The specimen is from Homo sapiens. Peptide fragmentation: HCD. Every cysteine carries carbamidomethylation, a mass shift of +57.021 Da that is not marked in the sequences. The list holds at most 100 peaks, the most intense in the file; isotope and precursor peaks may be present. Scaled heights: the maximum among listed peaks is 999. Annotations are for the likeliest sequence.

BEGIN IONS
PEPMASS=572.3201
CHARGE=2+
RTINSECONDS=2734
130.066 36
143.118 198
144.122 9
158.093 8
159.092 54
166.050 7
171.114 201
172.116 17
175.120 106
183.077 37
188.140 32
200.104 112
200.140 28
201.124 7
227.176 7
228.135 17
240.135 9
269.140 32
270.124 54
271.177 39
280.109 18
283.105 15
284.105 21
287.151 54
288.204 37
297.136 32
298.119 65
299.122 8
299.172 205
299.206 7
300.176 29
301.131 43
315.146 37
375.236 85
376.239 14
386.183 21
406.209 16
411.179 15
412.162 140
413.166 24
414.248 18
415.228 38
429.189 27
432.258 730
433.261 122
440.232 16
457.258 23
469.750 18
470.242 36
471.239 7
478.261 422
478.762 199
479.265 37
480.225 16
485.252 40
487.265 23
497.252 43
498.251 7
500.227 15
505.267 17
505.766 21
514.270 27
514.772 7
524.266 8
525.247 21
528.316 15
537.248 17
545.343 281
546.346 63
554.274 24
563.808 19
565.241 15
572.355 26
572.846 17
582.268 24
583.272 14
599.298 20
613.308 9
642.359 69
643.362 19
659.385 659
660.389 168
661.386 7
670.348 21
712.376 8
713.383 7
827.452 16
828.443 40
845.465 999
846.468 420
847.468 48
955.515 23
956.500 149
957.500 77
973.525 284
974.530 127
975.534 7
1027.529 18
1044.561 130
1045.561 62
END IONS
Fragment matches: y7 845.465 | y4 432.258 | y6 659.385 | y8-H2O++ 478.261 | y7 isotope 846.468 | y8 973.525 | y5 545.343 | b3 299.172 | b2 171.114 | y8-H2O++ isotope 478.762 | a2 143.118 | y6 isotope 660.389 | y8-NH3 956.500 | y9 1044.561 | y8 isotope 974.530 | y4 isotope 433.261 | AQ internal 200.104 | y1 175.120 | y3 375.236 | y8-NH3 isotope 957.500 | y6-NH3 642.359 | y5 isotope 546.346 | y9 isotope 1045.561 | QW-CO internal 287.151 | imm W 159.092 | y7 2nd isotope 847.468 | WN internal 301.131 | y7-NH3 828.443 | b4 485.252 | a3 271.177 | y4-NH3 415.228 | QW internal 315.146 | y2 288.204 | y8-H2O++ 2nd isotope 479.265 | b3 isotope 300.176 | NI-CO internal 200.140 | QWN internal 429.189 | y9-NH3++ 514.270 | b5-NH3 582.268 | a4 457.258 | y8++ 487.265 | y8-H2O 955.515 | AQW internal 386.183 | b5 599.298 | p-NH3++ 563.808 | y6-NH3 isotope 643.362 | y9-NH3 1027.529 | y4-H2O 414.248 | b2 isotope 172.116 | NI internal 228.135 | y7-H2O 827.452 | y5-NH3 528.316 | AQWN internal 500.227 | y3 isotope 376.239 | b5-NH3 isotope 583.272 | a2 isotope 144.122 | y1-NH3 158.093 | b6 712.376 | y9-NH3++ isotope 514.772 | y8 2nd isotope 975.534 | WNIG internal 471.239 | SL internal 201.124 | y6 2nd isotope 661.386
Possible identities: {"VAQWNIGSLR": "99%"}
Chemical formula: C51H82N16O14 | Monoisotopic mass: 1142.6196 Da | Protein: Lysine-specific demethylase 4B (KDM4B, O94953) | Residues: 146-155 | Precursor neutral mass: 1142.626 Da | Order not fixed by the main ion series: none